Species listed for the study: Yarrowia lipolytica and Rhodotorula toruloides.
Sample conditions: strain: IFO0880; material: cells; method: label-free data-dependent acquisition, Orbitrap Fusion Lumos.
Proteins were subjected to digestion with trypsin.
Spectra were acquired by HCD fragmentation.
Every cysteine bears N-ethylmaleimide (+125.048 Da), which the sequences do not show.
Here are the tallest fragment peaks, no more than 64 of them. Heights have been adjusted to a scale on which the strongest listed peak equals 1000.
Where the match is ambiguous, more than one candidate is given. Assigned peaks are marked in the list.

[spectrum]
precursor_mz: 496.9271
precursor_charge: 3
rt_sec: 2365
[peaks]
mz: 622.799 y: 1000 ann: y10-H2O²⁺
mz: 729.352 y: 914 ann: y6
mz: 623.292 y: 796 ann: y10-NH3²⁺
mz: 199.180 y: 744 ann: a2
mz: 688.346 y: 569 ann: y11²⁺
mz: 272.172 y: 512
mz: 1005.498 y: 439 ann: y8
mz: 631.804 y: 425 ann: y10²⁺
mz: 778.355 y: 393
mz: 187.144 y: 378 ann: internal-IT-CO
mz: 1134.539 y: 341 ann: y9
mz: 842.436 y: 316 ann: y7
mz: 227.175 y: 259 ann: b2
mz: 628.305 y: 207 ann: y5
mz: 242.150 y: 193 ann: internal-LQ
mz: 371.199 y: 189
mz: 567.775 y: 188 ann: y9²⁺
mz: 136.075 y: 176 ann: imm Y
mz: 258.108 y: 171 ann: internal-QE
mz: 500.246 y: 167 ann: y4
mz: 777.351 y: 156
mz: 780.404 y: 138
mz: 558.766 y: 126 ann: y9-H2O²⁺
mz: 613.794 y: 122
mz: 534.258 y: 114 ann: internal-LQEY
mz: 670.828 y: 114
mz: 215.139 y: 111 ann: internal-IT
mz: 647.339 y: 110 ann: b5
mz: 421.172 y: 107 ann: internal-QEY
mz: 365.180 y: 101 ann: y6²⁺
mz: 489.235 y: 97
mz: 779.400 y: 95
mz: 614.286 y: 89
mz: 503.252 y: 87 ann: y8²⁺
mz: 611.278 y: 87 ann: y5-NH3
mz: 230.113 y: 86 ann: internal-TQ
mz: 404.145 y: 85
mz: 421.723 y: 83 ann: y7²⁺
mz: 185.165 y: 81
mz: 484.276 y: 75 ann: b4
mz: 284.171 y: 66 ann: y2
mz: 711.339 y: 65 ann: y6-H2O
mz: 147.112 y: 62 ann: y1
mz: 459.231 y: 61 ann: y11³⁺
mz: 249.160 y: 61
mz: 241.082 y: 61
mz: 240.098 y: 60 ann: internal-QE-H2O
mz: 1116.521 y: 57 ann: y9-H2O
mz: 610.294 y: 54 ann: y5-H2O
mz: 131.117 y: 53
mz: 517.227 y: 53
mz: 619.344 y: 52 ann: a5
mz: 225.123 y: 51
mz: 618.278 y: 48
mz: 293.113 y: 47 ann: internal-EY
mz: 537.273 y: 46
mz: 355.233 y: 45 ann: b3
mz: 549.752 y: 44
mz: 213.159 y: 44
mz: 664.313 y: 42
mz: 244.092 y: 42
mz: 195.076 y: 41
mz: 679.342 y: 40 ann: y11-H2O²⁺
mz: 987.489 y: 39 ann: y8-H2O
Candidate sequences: {"ILQEYITQESHK": "99%"}
Elemental formula: C66H105N17O22 | Cleavages seen: 10 of 11 | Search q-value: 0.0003 | Residues the ladder does not order: E9-S10